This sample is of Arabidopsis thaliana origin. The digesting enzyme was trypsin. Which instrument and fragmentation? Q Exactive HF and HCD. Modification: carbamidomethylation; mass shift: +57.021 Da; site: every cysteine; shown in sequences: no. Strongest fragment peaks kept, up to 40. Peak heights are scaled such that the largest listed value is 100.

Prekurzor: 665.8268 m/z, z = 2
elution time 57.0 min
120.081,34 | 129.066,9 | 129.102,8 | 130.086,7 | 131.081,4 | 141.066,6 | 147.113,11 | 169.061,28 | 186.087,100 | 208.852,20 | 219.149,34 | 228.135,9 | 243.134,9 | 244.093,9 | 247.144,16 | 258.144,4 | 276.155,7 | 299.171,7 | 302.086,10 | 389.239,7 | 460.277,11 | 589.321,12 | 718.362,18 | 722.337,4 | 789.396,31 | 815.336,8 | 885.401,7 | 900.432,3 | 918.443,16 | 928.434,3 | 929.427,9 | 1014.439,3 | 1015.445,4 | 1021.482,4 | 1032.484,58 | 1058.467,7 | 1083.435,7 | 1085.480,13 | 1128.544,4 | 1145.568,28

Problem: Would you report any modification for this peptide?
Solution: No, there is none to report.

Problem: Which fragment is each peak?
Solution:
186.087: b2
1032.484: y9
789.396: y7
169.061: b2-17
1145.568: y10
718.362: y6
918.443: y8
589.321: y5
460.277: y4
147.113: y1
244.093: int. NE
228.135: int. IN
243.134: int. LE
129.102: y1-18
389.239: y3
130.086: y1-17
276.155: y2
299.171: b3
258.144: y2-18
1128.544: y10-17
900.432: y8-18

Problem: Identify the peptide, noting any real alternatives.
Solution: GQINEAEEALEK (firm)
Looks chimeric with: FVAEYVEAM(ox)EK, 2+, precursor 666.31. Ions: b2 247.144, y6 722.337, y7 885.401, y8 1014.439, y9 1085.480